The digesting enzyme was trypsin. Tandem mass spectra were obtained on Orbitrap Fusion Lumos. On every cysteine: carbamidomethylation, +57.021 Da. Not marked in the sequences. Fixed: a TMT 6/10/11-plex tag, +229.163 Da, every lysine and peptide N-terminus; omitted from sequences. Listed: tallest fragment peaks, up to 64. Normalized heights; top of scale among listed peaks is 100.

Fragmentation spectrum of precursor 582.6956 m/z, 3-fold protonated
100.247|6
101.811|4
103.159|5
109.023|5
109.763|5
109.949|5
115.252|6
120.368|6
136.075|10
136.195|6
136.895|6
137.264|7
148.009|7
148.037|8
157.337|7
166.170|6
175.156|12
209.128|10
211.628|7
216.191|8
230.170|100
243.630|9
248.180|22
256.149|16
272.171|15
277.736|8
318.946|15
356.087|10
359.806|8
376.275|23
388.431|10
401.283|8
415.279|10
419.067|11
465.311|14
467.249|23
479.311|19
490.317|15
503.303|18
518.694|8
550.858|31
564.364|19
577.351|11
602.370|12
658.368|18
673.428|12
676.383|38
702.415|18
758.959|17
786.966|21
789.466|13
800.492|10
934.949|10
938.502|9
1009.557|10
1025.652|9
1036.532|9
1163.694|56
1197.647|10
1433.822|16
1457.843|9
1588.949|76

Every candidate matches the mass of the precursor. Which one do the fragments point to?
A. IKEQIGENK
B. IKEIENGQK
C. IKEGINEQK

A.

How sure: high, 99%
What each peak is:
ion	m/z
cleaved tag	230.170
y1	376.275
b3++	415.279
b4++	479.311
y2	490.317
b6++	564.364
y4-H2O	658.368
y4	676.383
y8++	702.415
y5	789.466